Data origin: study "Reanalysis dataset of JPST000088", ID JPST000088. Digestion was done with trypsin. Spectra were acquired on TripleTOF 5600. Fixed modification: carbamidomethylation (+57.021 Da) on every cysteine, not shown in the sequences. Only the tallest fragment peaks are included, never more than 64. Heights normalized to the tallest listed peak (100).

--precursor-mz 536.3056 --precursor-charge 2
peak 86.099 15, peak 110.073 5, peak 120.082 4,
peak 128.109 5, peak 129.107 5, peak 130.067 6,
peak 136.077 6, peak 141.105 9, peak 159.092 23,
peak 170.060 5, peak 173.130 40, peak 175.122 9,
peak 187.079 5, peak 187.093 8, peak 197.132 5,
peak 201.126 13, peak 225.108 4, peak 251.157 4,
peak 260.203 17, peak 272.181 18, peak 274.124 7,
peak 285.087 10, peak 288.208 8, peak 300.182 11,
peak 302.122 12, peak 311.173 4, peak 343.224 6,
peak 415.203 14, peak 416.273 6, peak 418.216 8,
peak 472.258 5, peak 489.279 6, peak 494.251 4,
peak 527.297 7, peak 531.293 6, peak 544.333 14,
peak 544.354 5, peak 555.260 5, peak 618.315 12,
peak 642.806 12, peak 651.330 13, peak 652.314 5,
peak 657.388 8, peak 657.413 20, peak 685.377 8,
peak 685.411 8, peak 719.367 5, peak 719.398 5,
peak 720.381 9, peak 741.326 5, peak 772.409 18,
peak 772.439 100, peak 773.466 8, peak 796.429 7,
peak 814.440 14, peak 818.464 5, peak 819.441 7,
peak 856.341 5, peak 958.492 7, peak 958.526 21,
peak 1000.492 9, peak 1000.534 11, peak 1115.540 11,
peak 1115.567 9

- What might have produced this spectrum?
  1) LWDLQQLR (confidence 99%)

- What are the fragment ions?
  772.439: y6
159.092: immonium W
958.526: y7
657.413: y5
272.181: a2
86.099: immonium L/I
544.333: y4
415.203: b3
175.122: y1
288.208: y2
527.297: prec-H2O++
416.273: y3

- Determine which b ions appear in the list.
  b3.